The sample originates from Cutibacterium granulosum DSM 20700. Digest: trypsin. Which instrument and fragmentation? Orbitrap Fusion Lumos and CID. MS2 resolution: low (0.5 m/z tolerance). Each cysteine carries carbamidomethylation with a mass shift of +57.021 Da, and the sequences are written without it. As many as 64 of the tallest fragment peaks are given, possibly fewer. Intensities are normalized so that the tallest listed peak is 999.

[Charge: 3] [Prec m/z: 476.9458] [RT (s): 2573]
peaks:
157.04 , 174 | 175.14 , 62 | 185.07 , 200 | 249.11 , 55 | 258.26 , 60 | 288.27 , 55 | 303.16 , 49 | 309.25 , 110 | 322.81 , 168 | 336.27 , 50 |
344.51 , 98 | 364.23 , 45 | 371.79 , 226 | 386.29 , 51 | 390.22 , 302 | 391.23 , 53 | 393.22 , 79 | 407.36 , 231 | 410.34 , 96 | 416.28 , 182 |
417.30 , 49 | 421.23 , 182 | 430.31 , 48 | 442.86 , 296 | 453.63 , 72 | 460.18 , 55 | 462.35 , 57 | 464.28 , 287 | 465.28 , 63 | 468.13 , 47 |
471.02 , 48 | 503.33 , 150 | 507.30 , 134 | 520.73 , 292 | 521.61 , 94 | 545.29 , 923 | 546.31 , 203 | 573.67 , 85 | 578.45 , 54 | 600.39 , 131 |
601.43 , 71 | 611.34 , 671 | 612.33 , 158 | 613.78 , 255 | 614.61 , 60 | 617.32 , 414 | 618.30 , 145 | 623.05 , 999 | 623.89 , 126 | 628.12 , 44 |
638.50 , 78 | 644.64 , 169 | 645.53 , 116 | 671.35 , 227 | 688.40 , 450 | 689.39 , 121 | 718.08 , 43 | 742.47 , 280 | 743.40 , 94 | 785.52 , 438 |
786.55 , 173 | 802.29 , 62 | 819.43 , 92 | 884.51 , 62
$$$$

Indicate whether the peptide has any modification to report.
No modification to report.

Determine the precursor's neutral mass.
That works out to 1427.816 Da: (m/z − 1.00728) × 3.

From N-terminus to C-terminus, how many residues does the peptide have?
Residues: 12.

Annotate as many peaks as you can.
y1	175.14
y2	288.27
y3	416.28
y4	545.29
y5	644.64
y5^2	322.81
y9^2	573.67
y10^2	623.05
b2	185.07
b6	638.50
b7	785.52
b7^2	393.22
b8	884.51
b8^2	442.86
b9^2	507.30
b11^2	628.12
y1-H2O or a2	157.04
y3 isotope	417.30
y4 isotope	546.31
b7 isotope	786.55

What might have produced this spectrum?
ALVKPEFVEQLR
Confidence: almost certain

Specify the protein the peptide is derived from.
PTS lactose transporter subunit IIC (L860_08825, A0A9X5R0Q2), residues 121 to 132.

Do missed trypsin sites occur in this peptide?
No site was missed.